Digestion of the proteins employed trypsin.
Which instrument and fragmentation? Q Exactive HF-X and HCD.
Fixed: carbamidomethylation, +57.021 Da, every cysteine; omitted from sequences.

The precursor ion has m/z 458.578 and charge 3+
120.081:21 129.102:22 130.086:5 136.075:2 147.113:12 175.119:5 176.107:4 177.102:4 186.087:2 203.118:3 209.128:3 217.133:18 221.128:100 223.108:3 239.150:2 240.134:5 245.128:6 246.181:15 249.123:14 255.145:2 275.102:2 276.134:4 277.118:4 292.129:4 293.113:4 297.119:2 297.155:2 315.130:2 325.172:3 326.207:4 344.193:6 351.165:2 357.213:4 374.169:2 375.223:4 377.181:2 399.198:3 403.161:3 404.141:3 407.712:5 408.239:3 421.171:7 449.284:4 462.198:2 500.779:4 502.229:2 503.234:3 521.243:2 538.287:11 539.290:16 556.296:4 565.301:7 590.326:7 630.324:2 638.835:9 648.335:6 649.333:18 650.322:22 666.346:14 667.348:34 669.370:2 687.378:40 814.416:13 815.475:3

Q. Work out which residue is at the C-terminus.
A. R, arginine.

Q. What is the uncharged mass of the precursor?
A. 1372.712 Da, the result of (m/z minus 1.00728) times 3.

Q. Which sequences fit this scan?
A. PFEGQKPGTSGLR
Certainty: firm

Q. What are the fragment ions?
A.
120.08 imm F
175.12 y1
217.13 a2
245.13 b2
297.12 int. EGQ-H2O
315.13 int. EGQ
344.19 y7++
374.17 b3
408.24 y8++
462.20 int. FEGQ
500.78 y10++
556.30 y11-H2O++
565.30 y11++
590.33 y6
630.32 y12-NH3++
638.84 y12++
669.37 y7-H2O
687.38 y7
815.48 y8

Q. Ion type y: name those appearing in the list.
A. y1, y6, y7, y8, y10, y11 and y12.